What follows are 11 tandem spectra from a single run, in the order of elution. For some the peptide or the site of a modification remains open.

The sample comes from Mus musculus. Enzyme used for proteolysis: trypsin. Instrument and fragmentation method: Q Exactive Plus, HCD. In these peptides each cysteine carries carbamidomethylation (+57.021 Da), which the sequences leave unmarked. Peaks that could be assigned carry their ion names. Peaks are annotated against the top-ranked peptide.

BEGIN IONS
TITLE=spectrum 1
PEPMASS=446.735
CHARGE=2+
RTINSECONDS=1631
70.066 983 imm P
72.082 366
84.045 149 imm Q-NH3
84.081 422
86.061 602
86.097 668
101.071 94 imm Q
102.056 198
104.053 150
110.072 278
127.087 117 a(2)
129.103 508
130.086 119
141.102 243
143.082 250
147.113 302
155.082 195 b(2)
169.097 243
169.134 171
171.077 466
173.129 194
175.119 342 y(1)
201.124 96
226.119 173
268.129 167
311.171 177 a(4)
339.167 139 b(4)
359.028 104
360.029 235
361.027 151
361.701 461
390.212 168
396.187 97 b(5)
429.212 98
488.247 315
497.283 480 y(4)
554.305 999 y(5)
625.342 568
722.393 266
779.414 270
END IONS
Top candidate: PGPSGPQPR
Match probability: 0.95
Alternative assignments: n/a
Calculated mass: 891.4563 Da; Bond coverage: 4 of 8; Order taken from the database: P1-G2, P3-S4, P6-P8

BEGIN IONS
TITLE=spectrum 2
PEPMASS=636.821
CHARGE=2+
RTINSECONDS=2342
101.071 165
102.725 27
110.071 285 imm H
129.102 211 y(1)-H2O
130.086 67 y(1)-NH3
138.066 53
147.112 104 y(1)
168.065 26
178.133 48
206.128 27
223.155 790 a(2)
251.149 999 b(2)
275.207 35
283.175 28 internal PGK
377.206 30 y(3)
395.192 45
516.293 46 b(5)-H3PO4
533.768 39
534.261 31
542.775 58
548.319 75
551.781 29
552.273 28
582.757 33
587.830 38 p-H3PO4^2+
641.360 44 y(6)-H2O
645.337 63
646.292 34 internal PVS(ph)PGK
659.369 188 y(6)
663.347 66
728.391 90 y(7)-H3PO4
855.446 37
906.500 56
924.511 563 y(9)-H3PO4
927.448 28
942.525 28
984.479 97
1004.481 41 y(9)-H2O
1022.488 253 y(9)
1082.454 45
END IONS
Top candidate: HLPVS(ph)PGKTEK
Match probability: 0.98
Alternative assignments: n/a
Calculated mass: 1271.6275 Da; Bond coverage: 4 of 10; Order taken from the database: H1-L2, P3-S5, P6-K8, T9-E10

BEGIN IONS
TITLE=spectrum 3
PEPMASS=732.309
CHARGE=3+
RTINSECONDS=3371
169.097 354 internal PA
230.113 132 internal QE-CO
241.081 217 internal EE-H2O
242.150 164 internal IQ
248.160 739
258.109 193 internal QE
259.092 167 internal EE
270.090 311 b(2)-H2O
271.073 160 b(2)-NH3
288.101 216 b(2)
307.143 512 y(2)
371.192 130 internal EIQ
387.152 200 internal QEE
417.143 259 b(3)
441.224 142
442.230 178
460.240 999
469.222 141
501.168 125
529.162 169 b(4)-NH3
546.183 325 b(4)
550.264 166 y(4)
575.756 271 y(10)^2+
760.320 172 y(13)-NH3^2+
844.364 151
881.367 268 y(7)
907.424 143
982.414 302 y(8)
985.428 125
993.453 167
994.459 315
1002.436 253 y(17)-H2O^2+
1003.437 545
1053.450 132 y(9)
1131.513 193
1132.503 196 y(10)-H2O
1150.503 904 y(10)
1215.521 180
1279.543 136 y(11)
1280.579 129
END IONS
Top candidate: (+26)-M(ox)NEEIQEEPATSEDKDCK
Match probability: 0.85
Alternative assignments: n/a
Calculated mass: 2193.9042 Da; Bond coverage: 10 of 17; Order taken from the database: M1-N2, I5-E7, S12-D14, K15-D16, C17-K18

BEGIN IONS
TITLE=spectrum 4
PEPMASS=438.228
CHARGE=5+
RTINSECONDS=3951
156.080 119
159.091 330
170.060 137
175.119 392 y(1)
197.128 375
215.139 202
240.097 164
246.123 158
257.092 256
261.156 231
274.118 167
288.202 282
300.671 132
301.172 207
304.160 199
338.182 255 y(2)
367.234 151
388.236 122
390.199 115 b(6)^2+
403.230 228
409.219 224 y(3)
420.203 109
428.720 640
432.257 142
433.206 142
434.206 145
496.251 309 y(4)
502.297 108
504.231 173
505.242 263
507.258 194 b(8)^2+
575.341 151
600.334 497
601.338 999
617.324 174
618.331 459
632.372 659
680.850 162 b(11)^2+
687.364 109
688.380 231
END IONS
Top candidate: KRHEMPPHIYAISESAYR with an M+2 precursor
Match probability: 0.90
Alternative assignments: n/a
Calculated mass: 2184.0898 Da; Bond coverage: 7 of 17; Order taken from the database: K1-P6, P7-H8, I9-A11, I12-E14

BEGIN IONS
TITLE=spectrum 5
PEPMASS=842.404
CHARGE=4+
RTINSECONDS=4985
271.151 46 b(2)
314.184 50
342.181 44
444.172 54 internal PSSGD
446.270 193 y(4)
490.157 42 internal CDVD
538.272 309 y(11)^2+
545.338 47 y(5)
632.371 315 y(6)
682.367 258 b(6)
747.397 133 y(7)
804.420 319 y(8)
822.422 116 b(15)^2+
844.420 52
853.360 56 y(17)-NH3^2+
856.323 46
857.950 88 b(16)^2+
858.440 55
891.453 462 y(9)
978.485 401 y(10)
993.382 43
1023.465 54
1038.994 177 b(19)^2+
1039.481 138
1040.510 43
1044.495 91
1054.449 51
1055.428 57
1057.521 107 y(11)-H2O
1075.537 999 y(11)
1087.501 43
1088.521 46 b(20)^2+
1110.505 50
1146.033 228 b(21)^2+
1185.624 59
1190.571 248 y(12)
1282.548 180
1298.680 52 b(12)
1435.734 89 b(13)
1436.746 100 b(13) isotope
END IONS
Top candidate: NRPVSQPTSFALHHAASCDVDPSSGDSVSLAR with an M+1 precursor
Match probability: 0.99
Alternative assignments: n/a
Calculated mass: 3364.5855 Da; Bond coverage: 16 of 31; Order taken from the database: N1-R2, P3-Q6, P7-L12, H14-A15, S17-D19, S29-R32

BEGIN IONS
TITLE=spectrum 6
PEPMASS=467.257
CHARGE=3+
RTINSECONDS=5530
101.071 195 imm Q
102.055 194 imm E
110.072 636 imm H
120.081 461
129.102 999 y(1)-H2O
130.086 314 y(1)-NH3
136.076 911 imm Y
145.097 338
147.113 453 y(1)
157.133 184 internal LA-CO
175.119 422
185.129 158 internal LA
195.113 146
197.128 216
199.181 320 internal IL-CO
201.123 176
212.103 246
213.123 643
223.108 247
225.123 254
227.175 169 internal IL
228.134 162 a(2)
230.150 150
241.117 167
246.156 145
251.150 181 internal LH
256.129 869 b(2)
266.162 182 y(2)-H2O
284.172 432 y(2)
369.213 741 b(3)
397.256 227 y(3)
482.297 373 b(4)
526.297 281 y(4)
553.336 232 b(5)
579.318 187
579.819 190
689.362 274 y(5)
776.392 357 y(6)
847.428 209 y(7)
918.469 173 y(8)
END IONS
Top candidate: (+26)-TQILAASYELHK
Match probability: 0.90
Alternative assignments: n/a
Calculated mass: 1398.7507 Da; Bond coverage: 10 of 11; Order taken from the database: T1-Q2

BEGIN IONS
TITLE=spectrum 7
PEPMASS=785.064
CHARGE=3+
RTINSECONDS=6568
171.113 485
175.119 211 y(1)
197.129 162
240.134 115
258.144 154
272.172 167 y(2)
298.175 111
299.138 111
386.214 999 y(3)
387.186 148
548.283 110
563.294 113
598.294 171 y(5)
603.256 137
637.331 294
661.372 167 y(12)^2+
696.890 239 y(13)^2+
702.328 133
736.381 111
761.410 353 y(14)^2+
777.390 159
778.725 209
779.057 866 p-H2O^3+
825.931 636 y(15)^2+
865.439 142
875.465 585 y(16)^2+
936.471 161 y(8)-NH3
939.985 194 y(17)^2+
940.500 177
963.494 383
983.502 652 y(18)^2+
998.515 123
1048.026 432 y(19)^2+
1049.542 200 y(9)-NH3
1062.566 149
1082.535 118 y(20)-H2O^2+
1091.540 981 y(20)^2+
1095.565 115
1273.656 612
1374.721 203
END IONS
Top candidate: (carb)-KSESEVEEAAAIIAQRPDNPR
Match probability: 0.80
Alternative assignments: K(carb)SESEVEEAAAIIAQRPDNPR [0.10]

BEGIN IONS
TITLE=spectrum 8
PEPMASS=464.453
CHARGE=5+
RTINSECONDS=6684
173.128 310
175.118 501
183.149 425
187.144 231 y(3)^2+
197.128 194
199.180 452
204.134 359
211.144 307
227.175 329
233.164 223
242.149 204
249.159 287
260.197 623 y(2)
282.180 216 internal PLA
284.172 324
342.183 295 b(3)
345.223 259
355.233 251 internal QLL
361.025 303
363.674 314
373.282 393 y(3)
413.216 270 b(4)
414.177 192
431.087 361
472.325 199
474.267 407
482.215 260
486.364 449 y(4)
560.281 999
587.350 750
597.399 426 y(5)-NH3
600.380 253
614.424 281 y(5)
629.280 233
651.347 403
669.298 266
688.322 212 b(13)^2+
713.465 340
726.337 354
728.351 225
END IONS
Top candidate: MPLATSTDHGHNLQTVQLLIK with an M+1 precursor
Match probability: 0.90
Alternative assignments: n/a
Calculated mass: 2316.2260 Da; Bond coverage: 7 of 20; Order taken from the database: M1-L3, T5-L13, Q14-V16, I20-K21

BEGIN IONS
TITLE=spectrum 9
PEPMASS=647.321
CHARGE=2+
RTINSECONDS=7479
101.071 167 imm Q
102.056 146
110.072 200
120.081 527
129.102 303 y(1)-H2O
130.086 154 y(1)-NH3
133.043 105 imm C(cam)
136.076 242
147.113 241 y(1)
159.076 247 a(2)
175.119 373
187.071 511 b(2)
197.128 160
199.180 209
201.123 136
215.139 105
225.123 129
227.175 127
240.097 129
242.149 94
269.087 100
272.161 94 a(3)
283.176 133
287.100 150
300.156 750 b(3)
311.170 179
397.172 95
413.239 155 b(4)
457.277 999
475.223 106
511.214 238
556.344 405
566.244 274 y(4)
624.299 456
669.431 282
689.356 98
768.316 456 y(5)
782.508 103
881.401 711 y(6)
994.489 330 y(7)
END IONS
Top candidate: DALLLW(ox)CQMK
Match probability: 0.85
Alternative assignments: n/a
Calculated mass: 1292.6257 Da; Bond coverage: 6 of 9; Order taken from the database: D1-A2, C7-M9

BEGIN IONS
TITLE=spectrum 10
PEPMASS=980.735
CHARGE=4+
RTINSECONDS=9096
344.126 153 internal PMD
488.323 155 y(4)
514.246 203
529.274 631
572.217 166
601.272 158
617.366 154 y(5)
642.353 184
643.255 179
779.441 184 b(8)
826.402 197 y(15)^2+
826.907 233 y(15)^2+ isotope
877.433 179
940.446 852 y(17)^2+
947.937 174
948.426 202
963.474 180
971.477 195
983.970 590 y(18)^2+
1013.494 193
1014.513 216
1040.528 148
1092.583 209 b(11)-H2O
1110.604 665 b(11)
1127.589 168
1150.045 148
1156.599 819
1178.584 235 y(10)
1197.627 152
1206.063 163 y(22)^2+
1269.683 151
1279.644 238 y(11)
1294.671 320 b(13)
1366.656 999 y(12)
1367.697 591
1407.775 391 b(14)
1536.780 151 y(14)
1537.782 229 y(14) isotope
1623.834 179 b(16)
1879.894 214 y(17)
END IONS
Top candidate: SLGLALSHPFSPSLTDTDLSPMDGISTCGSKEEVTLR with an M+1 precursor
Match probability: 0.90
Alternative assignments: n/a
Calculated mass: 3917.9027 Da; Bond coverage: 15 of 36; Order taken from the database: S1-H8, P9-S11, P12-S13, T17-L19, P21-M22, G24-I25, C28-E32, V34-R37

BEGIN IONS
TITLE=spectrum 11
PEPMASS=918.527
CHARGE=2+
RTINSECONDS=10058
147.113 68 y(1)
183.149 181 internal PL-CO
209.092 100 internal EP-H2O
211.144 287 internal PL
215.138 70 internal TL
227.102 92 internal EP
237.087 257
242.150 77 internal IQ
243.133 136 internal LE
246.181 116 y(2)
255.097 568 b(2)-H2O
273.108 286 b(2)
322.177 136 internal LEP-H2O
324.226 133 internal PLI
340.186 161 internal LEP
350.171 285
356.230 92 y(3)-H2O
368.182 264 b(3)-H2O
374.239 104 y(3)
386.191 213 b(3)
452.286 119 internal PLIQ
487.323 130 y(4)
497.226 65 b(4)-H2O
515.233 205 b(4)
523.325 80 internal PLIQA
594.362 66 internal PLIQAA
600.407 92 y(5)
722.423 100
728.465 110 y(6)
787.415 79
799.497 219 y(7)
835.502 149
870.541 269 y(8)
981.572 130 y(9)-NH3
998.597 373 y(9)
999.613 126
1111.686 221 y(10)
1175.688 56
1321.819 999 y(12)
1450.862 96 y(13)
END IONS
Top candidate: (ac)-ETLEPLIQAAQLLQVK
Match probability: 0.85
Alternative assignments: n/a
Calculated mass: 1835.0404 Da; Bond coverage: 13 of 15; Order taken from the database: E1-T2, P5-L6